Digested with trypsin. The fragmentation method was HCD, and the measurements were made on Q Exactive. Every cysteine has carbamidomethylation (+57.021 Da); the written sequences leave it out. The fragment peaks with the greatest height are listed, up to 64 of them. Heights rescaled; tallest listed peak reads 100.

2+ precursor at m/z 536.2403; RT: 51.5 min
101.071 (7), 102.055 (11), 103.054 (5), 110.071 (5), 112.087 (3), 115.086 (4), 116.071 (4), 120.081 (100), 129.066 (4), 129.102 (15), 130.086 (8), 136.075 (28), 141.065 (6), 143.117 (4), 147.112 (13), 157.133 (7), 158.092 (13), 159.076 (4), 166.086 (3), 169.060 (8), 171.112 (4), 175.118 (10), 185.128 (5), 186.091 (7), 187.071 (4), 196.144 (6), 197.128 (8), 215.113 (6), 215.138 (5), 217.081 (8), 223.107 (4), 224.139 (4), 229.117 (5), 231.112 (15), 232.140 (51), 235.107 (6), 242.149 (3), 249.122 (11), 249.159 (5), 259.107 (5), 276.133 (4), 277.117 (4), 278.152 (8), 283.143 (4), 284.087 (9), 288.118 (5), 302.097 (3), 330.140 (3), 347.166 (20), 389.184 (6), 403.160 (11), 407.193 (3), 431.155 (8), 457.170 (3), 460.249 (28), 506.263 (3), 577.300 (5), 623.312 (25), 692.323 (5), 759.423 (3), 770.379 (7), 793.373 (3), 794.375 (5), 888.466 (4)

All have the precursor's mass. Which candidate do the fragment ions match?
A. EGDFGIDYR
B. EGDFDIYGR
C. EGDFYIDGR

Which one? C, EGDFYIDGR. Matched b and y ions stand at 5 for A, 6 for B and 8 for C.

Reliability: confident, 99%
Fragment matches: 120.081 -> immonium F | 232.140 -> y2 | 136.075 -> immonium Y | 460.249 -> y4 | 623.312 -> y5 | 347.166 -> y3 | 158.092 -> y1-NH3 | 102.055 -> a1 | 175.118 -> y1 | 284.087 -> b3-H2O | 169.060 -> b2-H2O | 431.155 -> b4-H2O | 770.379 -> y6 | 215.113 -> y2-NH3 | 229.117 -> int. ID | 187.071 -> b2 | 159.076 -> a2 | 112.087 -> immonium R-NH3 | 302.097 -> b3 | 330.140 -> y3-NH3